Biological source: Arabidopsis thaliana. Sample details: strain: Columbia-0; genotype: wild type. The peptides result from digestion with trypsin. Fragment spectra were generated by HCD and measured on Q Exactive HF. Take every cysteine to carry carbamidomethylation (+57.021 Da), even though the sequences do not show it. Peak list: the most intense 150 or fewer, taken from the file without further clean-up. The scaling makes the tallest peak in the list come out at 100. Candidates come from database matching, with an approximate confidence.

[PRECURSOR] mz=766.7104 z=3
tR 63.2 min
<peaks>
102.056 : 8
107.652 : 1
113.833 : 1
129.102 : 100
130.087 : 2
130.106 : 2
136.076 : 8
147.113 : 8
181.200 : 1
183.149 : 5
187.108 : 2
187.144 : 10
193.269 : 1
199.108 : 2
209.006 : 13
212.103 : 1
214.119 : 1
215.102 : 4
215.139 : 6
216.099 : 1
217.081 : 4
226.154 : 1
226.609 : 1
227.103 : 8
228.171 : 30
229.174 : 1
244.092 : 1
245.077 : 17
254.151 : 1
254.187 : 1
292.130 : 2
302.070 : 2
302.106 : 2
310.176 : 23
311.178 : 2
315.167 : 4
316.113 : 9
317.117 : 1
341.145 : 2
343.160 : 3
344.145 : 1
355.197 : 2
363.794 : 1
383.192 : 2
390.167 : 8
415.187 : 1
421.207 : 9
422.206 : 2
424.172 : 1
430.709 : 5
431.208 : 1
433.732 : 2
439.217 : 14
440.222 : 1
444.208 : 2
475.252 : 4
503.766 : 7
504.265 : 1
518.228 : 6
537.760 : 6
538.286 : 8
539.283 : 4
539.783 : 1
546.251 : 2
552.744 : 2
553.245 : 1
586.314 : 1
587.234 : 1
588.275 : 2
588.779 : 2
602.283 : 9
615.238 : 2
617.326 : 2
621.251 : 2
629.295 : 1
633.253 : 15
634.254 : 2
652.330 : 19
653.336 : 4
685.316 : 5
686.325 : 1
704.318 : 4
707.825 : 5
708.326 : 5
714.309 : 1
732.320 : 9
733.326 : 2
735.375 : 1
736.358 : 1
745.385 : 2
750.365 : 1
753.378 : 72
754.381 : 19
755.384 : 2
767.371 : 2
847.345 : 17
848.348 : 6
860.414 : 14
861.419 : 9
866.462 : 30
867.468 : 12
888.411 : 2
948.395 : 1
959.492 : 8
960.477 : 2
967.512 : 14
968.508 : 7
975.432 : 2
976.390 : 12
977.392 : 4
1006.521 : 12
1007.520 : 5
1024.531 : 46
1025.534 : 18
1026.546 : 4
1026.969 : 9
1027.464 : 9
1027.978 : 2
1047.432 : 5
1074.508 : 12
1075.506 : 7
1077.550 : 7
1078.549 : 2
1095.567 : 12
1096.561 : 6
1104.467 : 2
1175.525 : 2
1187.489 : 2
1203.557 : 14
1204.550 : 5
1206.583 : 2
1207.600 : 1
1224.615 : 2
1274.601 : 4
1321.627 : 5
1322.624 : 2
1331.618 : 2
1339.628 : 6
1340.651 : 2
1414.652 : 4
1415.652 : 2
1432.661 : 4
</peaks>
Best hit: VKPEYQDVDEAGTITNVEYK (confidence 0.99)
Modifications: none
Formula: C101H156N24O37
Monoisotopic mass: 2297.1063 Da
Cleavages seen: 16 of 19
Neutral mass: 2297.109 Da
Marked peaks:
147.113 → y_1
310.176 → y_2
439.217 → y_3
538.286 → y_4
652.330 → y_5
753.378 → y_6
866.462 → y_7
433.732 → y_7++
967.512 → y_8
1024.531 → y_9
1095.567 → y_10
1224.615 → y_11
1339.628 → y_12
228.171 → b_2
617.326 → b_5
745.385 → b_6
860.414 → b_7
430.709 → b_7++
959.492 → b_8
1074.508 → b_9
537.760 → b_9++
1203.557 → b_10
602.283 → b_10++
1274.601 → b_11
1331.618 → b_12
1432.661 → b_13
129.102 → y_1-H2O
130.087 → y_1-NH3
421.207 → y_3-H2O
735.375 → y_6-H2O
736.358 → y_6-NH3
475.252 → y_8-H2O++
1006.521 → y_9-H2O
503.766 → y_9-H2O++
1077.550 → y_10-H2O
1206.583 → y_11-H2O
1321.627 → y_12-H2O
1026.969 → y_18-H2O++
1414.652 → b_13-H2O
707.825 → b_13-H2O++
708.326 → b_13-NH3++
187.108 → internal DV-CO
187.144 → internal TI-CO
199.108 → internal PE-CO
214.119 → internal NV
215.102 → internal DV
215.139 → internal TI
216.099 → internal TN
217.081 → internal DE-CO
226.154 → internal KP
227.103 → internal PE
244.092 → internal QD
245.077 → internal DE
292.130 → internal YQ
315.167 → internal TNV
316.113 → internal DEA
343.160 → internal QDV
344.145 → internal VDE
355.197 → internal KPE
390.167 → internal PEY
444.208 → internal TNVE
518.228 → internal PEYQ
633.253 → internal PEYQD
732.320 → internal PEYQDV
102.056 → imm E
136.076 → imm Y
130.106 → y_1-H2O isotope
229.174 → b_2 isotope
311.178 → y_2 isotope
317.117 → internal DEA isotope
422.206 → y_3-H2O isotope
431.208 → b_7++ isotope
440.222 → y_3 isotope
504.265 → y_9-H2O++ isotope
634.254 → internal PEYQD isotope
653.336 → y_5 isotope
733.326 → internal PEYQDV isotope
754.381 → y_6 isotope
755.384 → y_6 2nd isotope
861.419 → b_7 isotope
867.468 → y_7 isotope
968.508 → y_8 isotope
1007.520 → y_9-H2O isotope
1025.534 → y_9 isotope
1026.546 → y_9 2nd isotope
1027.464 → y_18-H2O++ isotope
1075.506 → b_9 isotope
1078.549 → y_10-H2O isotope
1096.561 → y_10 isotope
1204.550 → b_10 isotope
1322.624 → y_12-H2O isotope
1415.652 → b_13-H2O isotope